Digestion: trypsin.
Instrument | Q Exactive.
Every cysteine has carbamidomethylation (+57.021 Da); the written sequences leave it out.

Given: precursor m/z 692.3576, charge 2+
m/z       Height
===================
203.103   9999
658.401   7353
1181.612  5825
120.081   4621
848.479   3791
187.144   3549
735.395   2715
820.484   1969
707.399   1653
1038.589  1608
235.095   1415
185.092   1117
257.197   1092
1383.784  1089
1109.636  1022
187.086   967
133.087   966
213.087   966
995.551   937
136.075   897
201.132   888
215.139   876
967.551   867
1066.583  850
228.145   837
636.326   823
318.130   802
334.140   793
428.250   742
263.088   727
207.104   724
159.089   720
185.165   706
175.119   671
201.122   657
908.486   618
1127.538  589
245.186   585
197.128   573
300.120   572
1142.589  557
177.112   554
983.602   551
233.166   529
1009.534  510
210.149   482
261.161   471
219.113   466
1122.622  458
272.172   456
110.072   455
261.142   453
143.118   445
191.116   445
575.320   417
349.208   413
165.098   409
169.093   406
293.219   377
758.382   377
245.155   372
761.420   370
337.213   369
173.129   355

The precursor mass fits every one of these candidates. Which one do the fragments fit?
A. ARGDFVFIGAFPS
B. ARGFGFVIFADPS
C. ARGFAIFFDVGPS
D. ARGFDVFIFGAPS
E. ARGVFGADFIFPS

Option: B; peptide: ARGFGFVIFADPS. In terms of matched b and y ions, the counts are 3 for A, 9 for B, 3 for C, 3 for D and 3 for E.

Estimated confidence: 0.99
Fragment annotation: 120.081 [imm F]; 185.092 [y(2)-H2O]; 203.103 [y(2)]; 213.087 [internal DP]; 219.113 [internal FA]; 228.145 [b(2)]; 233.166 [internal IF-CO]; 261.161 [internal IF]; 300.120 [y(3)-H2O]; 318.130 [y(3)]; 334.140 [internal FAD]; 636.326 [b(6)]; 707.399 [a(7)]; 735.395 [b(7)]; 820.484 [a(8)]; 848.479 [b(8)]; 967.551 [a(9)]; 995.551 [b(9)]; 1038.589 [a(10)]; 1066.583 [b(10)]; 1181.612 [b(11)]